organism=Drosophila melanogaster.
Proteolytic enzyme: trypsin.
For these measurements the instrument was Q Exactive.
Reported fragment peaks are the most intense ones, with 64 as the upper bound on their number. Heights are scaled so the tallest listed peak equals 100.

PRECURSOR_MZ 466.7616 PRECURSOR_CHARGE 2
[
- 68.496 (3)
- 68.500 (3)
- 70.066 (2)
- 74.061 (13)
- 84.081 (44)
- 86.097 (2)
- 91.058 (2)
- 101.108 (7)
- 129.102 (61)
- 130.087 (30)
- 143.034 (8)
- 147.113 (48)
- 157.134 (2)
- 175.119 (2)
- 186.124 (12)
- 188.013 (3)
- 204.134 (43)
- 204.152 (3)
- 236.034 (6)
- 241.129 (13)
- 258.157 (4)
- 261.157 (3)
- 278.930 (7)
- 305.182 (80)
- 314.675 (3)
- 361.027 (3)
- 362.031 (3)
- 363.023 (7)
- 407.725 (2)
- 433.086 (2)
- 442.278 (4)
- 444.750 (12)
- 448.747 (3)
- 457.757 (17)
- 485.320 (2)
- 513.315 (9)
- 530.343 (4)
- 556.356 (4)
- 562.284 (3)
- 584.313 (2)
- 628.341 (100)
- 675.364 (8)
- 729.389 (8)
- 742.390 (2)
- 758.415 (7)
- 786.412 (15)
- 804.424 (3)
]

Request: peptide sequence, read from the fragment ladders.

The neutral mass is 931.509 Da for the 2+ precursor at m/z 466.7616.

y series (read from the C-terminus; start 19.018, water plus a proton):
y1 147.113: +128.095 = K
y2 204.134: +57.021 = G
y3 305.182: +101.048 = T
y 562.284: +257.102 = a mass that would fit A + W, or C(+57.02) + P, or E + Q
y 675.364: +113.080 = L/I
The gap from the last y ion to the whole peptide (MH+) is 257.15, which corresponds to a mass that would fit E + K, or R + T

The b series goes from the N-terminus, and its starting value is a proton (1.007):
b2 258.157: +257.150 = a mass that would fit E + K, or R + T
b4 442.278: +184.121 = a mass that would fit A + L/I
b5 513.315: +71.037 = A
b6 628.341: +115.026 = D
b7 729.389: +101.048 = T
b8 786.412: +57.023 = G
MH+ less water exceeds the last b ion by 128.09, corresponding to K

The complement of y 562.284 lies 71.04 from b 442.278: A

Sequence with mass gaps: {257.150}LAADTGK. Any L could be I.

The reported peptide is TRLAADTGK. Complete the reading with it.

- TR: calculated 257.149, observed 257.150
Peptide mass: 931.509 Da (calculated).

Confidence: 99%
Ions assigned:
74.061 a1
84.081 K-NH3 immonium
86.097 L/I immonium
101.108 K immonium
129.102 y1-H2O
130.087 y1-NH3
147.113 y1
186.124 y2-H2O
204.134 y2
241.129 b2-NH3
258.157 b2
305.182 y3
314.675 b6²⁺
407.725 y8-NH3²⁺
442.278 b4
457.757 prec-H2O²⁺
485.320 a5
513.315 b5
562.284 y6
628.341 b6
675.364 y7
729.389 b7
758.415 a8
786.412 b8